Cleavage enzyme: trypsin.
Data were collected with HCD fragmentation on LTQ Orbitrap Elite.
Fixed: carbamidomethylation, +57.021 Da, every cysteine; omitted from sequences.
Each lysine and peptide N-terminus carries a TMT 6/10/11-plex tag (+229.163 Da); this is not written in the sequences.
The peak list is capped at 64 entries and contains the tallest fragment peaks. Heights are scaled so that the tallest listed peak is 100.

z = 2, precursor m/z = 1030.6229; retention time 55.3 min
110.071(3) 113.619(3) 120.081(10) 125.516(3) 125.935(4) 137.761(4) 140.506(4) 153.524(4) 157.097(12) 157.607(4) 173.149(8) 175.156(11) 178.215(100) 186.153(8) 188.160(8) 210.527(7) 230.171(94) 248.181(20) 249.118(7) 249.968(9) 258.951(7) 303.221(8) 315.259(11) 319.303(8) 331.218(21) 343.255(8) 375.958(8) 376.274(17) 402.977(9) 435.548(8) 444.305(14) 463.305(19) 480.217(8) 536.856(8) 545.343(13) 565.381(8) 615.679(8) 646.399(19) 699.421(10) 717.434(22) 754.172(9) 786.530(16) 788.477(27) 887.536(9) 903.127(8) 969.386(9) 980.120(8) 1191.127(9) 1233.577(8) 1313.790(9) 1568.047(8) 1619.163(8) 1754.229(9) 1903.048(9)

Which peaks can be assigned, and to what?
  376.274 y1
  463.305 y2
  786.530 y5
  331.218 b1
  444.305 b2
  545.343 b3
  646.399 b4
  717.434 b5
  788.477 b6
  887.536 b7
  699.421 b5-H2O
  303.221 a1
  230.171 cleaved tag

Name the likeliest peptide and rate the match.
TLTTAAVSTAQPILSK
Posterior probability: 99%

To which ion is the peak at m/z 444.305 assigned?
You are looking at b2 at m/z 444.305, which corresponds to the first 2 residues (TL), charge 1+.

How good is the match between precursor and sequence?
Using the theoretical m/z of 1030.6220, one obtains an error of +0.9 ppm.

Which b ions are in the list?
b1, b2, b3, b4, b5, b6 and b7.

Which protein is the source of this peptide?
Perilipin-3 (Plin3, Q9DBG5), residues 69 to 84.